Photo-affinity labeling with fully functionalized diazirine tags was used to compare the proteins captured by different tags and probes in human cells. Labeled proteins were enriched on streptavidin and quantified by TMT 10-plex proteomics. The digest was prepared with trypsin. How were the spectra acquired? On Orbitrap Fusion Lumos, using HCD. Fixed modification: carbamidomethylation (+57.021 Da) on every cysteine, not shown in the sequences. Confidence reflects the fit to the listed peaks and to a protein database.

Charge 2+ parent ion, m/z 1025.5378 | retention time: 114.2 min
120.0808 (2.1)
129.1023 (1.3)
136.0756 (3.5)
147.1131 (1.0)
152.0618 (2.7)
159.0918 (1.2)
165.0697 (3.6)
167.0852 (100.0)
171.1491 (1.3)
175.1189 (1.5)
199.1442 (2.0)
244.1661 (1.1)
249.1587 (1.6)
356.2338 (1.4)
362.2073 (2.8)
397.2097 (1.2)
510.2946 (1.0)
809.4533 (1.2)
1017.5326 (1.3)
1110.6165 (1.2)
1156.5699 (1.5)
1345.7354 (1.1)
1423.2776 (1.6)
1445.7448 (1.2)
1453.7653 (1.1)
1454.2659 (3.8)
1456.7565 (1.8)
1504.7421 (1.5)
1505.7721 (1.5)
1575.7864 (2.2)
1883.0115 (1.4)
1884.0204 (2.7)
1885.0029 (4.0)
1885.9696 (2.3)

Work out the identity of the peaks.
147.1131 -> y1 +K; 397.2097 -> y3 +YS; 510.2946 -> y4 +I; 809.4533 -> y6 +WL; 1110.6165 -> y9 +TTV; 1504.7421 -> y12 +CSF; 1575.7864 -> y13 +A; 199.1442 -> b2 +VV; 362.2073 -> b3 +Y; 129.1023 -> y1-H2O; 1885.9696 -> b16-H2O; 171.1491 -> a2; 120.0808 -> F immonium; 136.0756 -> Y immonium; 159.0918 -> W immonium

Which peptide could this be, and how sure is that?
VVYIACSFTTVWLIYSK
ID confidence: 0.99

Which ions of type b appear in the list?
b2 and b3.